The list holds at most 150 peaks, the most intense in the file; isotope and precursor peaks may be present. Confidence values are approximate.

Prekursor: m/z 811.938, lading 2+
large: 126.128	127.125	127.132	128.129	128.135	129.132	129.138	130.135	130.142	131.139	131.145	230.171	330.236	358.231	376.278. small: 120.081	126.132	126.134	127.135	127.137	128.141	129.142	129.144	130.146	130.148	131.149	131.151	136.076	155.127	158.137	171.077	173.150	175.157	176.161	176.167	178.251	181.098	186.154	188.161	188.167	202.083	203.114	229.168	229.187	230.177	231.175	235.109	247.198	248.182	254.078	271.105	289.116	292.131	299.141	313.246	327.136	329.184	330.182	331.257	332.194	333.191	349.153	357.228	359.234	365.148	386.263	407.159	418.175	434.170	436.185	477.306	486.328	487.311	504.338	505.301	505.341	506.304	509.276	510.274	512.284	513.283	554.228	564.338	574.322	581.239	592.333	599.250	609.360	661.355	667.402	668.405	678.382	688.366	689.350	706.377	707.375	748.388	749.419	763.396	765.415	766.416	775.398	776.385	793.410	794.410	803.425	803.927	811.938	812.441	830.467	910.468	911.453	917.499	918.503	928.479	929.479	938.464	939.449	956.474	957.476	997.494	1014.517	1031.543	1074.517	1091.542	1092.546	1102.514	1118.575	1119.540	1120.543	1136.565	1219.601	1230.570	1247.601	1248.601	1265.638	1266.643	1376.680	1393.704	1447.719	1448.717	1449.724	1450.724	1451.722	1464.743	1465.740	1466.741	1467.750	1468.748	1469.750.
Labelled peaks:
y1 376.278
y2 504.338
y3 667.402
y4 830.467
y5 917.499
y6 1031.543
y7 1118.575
y8 1265.638
b1 358.231
b2 505.301
b3 592.333
b4 706.377
b5 793.410
b6 956.474
b7 1119.540
b8 1247.601
y2-18 486.328
y2-17 487.311
y6-17 1014.517
b3-18 574.322
b4-18 688.366
b4-17 689.350
b5-18 775.398
b5-17 776.385
b6-18 938.464
b6-17 939.449
b7-17 1102.514
b8-17 1230.570
a1 330.236
a2 477.306
a3 564.338
a4 678.382
a5 765.415
a6 928.479
a7 1091.542
a8 1219.601
parent-17^2 803.425
parent^2 811.938
int(SN) 202.083
int(FS) 235.109
int(SNS-18) 271.105
int(SNS) 289.116
int(YQ) 292.131
int(YY-28) 299.141
int(YY) 327.136
int(FSN) 349.153
int(NSY) 365.148
int(FSNS) 436.185
immonium F 120.081
immonium Y 136.076
tag ion 230.171
reporter 126.128
reporter 126.132
reporter 126.134
reporter 127.125
reporter 127.132
reporter 127.135
reporter 127.137
reporter 128.129
reporter 128.135
reporter 128.141
reporter 129.132
reporter 129.138
reporter 129.142
reporter 129.144
reporter 130.135
reporter 130.142
reporter 130.146
reporter 130.148
reporter 131.139
reporter 131.145
reporter 131.149
reporter 131.151
tag ion iso1 231.175
b1 iso1 359.234
y2 iso1 505.341
b2 iso1 506.304
y3 iso1 668.405
b4 iso1 707.375
a5 iso1 766.416
b5 iso1 794.410
parent-17^2 iso1 803.927
parent^2 iso1 812.441
y5 iso1 918.503
a6 iso1 929.479
b6 iso1 957.476
a7 iso1 1092.546
b7 iso1 1120.543
b8 iso1 1248.601
y8 iso1 1266.643
Sequence: (+229.16)-QFSNSYYQK(+229.16) - 99%
Mods: a TMT 6/10/11-plex tag on the N-terminus and a TMT 6/10/11-plex tag on K9; Monoisotopic mass: 1621.8506 Da; Matched intensity: 87%; Backbone bonds with an ion: 8 of 8; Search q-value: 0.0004; Protein: Type I-B CRISPR-associated protein Cas8b/Csh1 (Dhaf_3939, B8FSG5); Protein positions: 570-578

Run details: The origin of the sample is Desulfitobacterium hafniense DCB-2. Recorded for this sample: strain: DCB-2; material: cells; extract: OFF-Gel peptide fraction; fraction: 12. Digestion enzyme: trypsin. How were the spectra acquired? On Orbitrap Fusion Lumos, using HCD.